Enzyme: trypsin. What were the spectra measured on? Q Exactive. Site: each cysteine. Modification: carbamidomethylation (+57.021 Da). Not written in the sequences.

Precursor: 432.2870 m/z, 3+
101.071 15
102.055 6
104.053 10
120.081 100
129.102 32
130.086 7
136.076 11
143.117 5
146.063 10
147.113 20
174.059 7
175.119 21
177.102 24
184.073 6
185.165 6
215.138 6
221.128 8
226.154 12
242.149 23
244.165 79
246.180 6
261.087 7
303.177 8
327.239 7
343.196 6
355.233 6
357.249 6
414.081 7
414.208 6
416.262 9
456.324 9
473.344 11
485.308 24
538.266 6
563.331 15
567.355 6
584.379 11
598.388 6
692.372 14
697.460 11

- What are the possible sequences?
  KLTLQLLGAIPK
Probability correct: 99%
Runners-up: -

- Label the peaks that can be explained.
  y1 at 147.113; y2 at 244.165; y3 at 357.249; y5 at 485.308; y6 at 598.388; b4 at 456.324; b5 at 584.379; b6 at 697.460; y1-H2O at 129.102; y1-NH3 at 130.086; y2-H2O at 226.154; b5-NH3 at 567.355; internal LGA at 242.149; internal TLQ at 343.196; internal LQL at 355.233; imm. Q at 101.071

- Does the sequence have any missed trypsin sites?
  1, namely after K1.